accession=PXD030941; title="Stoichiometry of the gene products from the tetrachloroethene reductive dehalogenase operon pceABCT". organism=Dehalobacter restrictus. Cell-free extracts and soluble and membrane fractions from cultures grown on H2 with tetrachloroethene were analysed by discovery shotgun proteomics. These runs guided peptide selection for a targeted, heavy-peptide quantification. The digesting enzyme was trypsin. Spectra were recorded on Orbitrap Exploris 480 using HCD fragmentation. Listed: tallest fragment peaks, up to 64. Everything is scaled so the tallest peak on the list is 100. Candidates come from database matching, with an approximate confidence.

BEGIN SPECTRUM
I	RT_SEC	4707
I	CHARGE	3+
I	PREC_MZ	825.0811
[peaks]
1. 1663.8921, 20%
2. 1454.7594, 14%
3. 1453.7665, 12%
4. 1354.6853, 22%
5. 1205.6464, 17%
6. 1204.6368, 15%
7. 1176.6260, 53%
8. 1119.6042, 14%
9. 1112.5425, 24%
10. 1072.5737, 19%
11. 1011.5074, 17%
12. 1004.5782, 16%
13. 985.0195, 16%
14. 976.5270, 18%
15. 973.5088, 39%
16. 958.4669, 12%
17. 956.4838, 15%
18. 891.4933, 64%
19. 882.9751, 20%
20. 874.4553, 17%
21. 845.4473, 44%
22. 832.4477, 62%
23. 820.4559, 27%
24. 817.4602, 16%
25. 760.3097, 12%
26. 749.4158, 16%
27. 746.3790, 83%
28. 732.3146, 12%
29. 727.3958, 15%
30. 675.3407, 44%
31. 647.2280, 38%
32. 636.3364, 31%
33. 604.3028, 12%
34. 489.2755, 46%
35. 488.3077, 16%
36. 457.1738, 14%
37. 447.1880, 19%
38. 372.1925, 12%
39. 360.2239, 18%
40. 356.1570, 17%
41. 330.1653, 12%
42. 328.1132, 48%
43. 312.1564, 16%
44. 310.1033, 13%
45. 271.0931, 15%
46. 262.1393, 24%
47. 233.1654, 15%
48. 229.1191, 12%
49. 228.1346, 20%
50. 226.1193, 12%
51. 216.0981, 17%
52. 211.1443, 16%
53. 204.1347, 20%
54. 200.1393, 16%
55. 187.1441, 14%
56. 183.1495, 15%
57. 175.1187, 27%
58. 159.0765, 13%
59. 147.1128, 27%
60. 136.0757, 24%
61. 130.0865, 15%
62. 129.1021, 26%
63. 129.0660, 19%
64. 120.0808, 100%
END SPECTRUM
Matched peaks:
- 147.1128: y1
- 262.1393: y2
- 488.3077: y4
- 874.4553: y8
- 1011.5074: y9
- 1354.6853: y12
- 1453.7665: y13
- 1663.8921: y15
- 832.4477: y15 2+
- 882.9751: y16 2+
- 985.0195: y18 2+
- 129.0660: b2
- 216.0981: b3
- 129.1021: y1-H2O
- 130.0865: y1-NH3
- 356.1570: b5-H2O
- 120.0808: imm. F
- 1454.7594: y13 isotope
Proposed sequence: GASGTMGFTPIVELTHAAEDLLDK
Estimated probability: 99%
Modified residues: none
Formula: C108H173N27O37S
Calculated mass: 2472.2206 Da
Precursor mass error: +0.3 ppm
Bond coverage: 12 of 23
Organism: Dehalobacter restrictus
Neutral mass: 2472.221 Da